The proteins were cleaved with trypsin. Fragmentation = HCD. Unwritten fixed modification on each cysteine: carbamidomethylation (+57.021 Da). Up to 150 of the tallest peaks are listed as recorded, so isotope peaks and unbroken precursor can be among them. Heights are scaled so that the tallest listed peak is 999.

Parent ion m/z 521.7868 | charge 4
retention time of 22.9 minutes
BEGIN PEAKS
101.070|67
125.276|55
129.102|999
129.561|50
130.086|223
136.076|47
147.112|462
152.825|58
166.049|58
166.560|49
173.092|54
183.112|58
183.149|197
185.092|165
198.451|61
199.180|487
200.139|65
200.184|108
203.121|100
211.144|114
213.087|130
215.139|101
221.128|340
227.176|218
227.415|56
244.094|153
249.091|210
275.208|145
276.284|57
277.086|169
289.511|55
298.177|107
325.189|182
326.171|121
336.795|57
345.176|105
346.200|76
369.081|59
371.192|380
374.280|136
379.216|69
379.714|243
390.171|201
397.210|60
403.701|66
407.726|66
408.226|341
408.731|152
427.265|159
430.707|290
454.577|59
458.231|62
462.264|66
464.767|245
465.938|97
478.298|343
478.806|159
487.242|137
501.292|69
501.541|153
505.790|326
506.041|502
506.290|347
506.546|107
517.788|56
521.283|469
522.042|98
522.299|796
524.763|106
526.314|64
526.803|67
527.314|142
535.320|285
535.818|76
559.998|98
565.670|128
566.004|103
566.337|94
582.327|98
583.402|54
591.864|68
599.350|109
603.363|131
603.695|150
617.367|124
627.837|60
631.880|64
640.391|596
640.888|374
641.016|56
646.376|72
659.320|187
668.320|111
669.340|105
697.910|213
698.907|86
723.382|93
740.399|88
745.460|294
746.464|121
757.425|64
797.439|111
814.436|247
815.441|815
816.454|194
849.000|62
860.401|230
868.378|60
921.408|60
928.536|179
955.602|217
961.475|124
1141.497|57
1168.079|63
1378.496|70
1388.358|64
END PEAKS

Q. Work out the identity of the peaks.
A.
101.070  Imm-Q
129.102  y1-H2O
130.086  y1-NH3
147.112  y1
213.087  b2-CH4SO
249.091  a2
275.208  y2
277.086  b2
325.189  PLN internal
326.171  b3-CH4SO
345.176  TKD internal
374.280  y3
390.171  b3
397.210  b4-CH4SO
427.265  y11^3+
478.298  y8^2+
505.790  precursor-CH4SO^4+
506.041  precursor-CH4SO^4+ isotope
506.290  precursor-CH4SO^4+ 2nd isotope
506.546  precursor-CH4SO^4+ 3rd isotope
526.314  y9-H2O^2+
526.803  y9-NH3^2+
535.320  y9^2+
535.818  y9^2+ isotope
565.670  y15^3+
566.004  y15^3+ isotope
566.337  y15^3+ 2nd isotope
582.327  PIKQD internal
591.864  y10^2+
599.350  y5-H2O
603.363  y16^3+
603.695  y16^3+ isotope
617.367  y5
631.880  y11-NH3^2+
640.391  y11^2+
640.888  y11^2+ isotope
646.376  y17^3+
697.910  y12^2+
745.460  y6
746.464  y6 isotope
955.602  y8

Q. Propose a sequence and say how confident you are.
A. M[+15.9949]EIATKDPLNPIKQDVKK 99%

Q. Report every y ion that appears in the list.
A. y1, y2, y3, y5, y6, y8, y9, y10, y11, y12, y15, y16 and y17.